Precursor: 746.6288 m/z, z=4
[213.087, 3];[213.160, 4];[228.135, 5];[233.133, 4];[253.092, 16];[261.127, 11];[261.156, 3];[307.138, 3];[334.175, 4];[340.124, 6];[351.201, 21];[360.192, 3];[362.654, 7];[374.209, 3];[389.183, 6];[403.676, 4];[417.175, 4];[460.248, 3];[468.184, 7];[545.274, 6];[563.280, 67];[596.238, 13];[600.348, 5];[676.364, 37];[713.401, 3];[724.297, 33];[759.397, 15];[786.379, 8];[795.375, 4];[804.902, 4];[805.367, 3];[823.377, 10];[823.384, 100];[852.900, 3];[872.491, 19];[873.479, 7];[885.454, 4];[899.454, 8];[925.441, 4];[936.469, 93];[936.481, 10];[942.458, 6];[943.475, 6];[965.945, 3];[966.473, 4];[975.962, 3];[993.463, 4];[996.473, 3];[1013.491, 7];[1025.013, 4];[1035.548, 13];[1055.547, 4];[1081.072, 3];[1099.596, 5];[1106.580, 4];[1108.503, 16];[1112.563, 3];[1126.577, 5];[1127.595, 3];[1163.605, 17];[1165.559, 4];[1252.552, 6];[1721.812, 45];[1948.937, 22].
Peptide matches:
- DHSQQQVLGDGSKGGLNVGAVLM[Oxidation]LPDGFK - 99%
Modified residues: oxidation on M23 | Elemental formula: C128H207N37O43S | Monoisotopic mass: 2982.4869 Da | Cleavages seen: 17 of 28 | From protein: Cytochrome f (petA, P26293) | Measured neutral mass: 2982.486 Da | Termini: one end was not made by the enzyme | Stretches of unproven order: D1-H2, L8-G9, G11-S12, K13-N17, L22-M23, P25-D26, G27-K29
Peak annotations:
ion	m/z
internal-PD	213.087
internal-VL	213.160
internal-QV	228.135
internal-LM[Oxidation]-CO	233.133
b2+	253.092
internal-LM[Oxidation]	261.127
y3-NH3+	334.175
b3+	340.124
y3+	351.201
internal-VLM[Oxidation]	360.192
b6++	362.654
internal-LM[Oxidation]L	374.209
b7-NH3++	403.676
internal-PDGF	417.175
b4+	468.184
y5-H2O+	545.274
y5+	563.280
b5+	596.238
y6+	676.364
b6+	724.297
y7-CH4SO+	759.397
b16-H2O++	795.375
b7-H2O+	805.367
b7+	823.377
b17-NH3++	852.900
y8+	936.481
b20-NH3++	966.473
b9+	993.463
y9+	1035.548
y10+	1106.580
b10+	1108.503
y11+	1163.605
b12+	1252.552
b17+	1721.812
b20+	1948.937

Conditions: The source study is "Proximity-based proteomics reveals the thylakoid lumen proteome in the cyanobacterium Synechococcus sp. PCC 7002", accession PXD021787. Species in the dataset: Synechococcus sp. and Picosynechococcus sp. PCC 7002. Conditions of this sample: strain: PCC 7002; material: cells; medium: A+ medium, 37 °C, continuous light; treatment: biotin-phenol 2.5 mM 30 min then H2O2 10 mM 1 min (APEX2 labelling); extract: streptavidin enrichment of biotinylated proteins, on-bead trypsin digest. The proteins had been digested by trypsin. MS/MS acquired on Q Exactive HF-X. Peaks come from MaxQuant's processed lists, in which most multiply charged fragments are given as 1+.